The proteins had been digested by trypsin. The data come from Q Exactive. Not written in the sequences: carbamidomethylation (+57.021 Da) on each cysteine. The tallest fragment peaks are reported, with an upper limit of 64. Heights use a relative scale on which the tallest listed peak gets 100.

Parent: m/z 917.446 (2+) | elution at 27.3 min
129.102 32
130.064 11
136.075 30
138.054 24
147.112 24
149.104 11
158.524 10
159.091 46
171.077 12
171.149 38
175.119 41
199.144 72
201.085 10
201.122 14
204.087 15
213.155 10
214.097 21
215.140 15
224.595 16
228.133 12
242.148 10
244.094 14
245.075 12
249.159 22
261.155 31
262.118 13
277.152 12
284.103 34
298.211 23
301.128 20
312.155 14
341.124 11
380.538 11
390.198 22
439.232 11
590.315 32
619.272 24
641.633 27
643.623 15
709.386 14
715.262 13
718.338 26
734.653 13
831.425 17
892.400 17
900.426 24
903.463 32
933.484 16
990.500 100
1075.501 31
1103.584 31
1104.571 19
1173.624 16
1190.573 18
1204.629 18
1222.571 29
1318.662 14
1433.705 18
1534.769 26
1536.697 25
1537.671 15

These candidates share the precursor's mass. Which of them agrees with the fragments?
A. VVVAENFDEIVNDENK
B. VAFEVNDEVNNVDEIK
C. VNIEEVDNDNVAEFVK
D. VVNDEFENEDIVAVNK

Select A (VVVAENFDEIVNDENK). The b and y ion matches total 11 for A, 2 for B, 1 for C and 3 for D.

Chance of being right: 99%
Interpreted peaks:
129.102 y1-H2O
147.112 y1
171.149 a2
199.144 b2
261.155 y2
298.211 b3
390.198 y3
619.272 y5
718.338 y6
831.425 y7
1075.501 y9
1222.571 y10
1536.697 y13
Apparently also in the isolation window: WNTDNTLGTEISLENK/2 at m/z 917.94, with b2 301.128, y5 590.315, y8 933.484, y13 1433.705, y14 1534.769